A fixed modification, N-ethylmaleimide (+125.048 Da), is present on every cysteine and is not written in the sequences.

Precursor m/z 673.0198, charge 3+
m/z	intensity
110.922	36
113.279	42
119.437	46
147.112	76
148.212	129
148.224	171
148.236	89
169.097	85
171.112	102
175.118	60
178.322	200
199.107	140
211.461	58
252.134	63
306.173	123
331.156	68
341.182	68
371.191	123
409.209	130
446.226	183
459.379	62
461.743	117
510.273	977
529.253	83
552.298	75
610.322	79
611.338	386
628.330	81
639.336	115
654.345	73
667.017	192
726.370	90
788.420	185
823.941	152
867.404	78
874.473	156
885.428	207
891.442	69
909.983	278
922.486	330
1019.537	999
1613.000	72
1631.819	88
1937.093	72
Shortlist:
1) TPATASVEQLPPVDHGNRK (prob. 0.99)
Modified residues: none
Molecular formula: C86H141N27O29
Theoretical neutral mass: 2016.0389 Da
Mass error: -0.6 ppm
Share of listed intensity explained: 77%
Bonds covered: 13 of 18
Protein match: Uncharacterized protein (FGENESH: predicted gene_9.258, A0A0K3CPD6)
Location: 114-132
Precursor neutral mass: 2016.038 Da
Labelled peaks: 147.112 (y1); 611.338 (y5); 306.173 (y5^2+); 726.370 (y6); 922.486 (y8); 461.743 (y8^2+); 1019.537 (y9); 510.273 (y9^2+); 788.420 (y14^2+); 823.941 (y15^2+); 874.473 (y16^2+); 909.983 (y17^2+); 639.336 (y18^3+); 199.107 (b2); 371.191 (b4); 529.253 (b6); 628.330 (b7); 885.428 (b9); 252.134 (b3-H2O); 610.322 (b7-H2O); 867.404 (b9-H2O); 171.112 (a2); 667.017 (p-H2O^3+); 169.097 (internal PA); 341.182 (internal PATA); 409.209 (internal PPVD)

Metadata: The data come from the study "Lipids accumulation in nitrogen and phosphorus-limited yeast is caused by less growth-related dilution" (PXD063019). The study covers Yarrowia lipolytica and Rhodotorula toruloides. Recorded for this sample: strain: IFO0880; material: cells; method: label-free data-dependent acquisition, Orbitrap Fusion Lumos. Digest: trypsin. Fragmentation by HCD.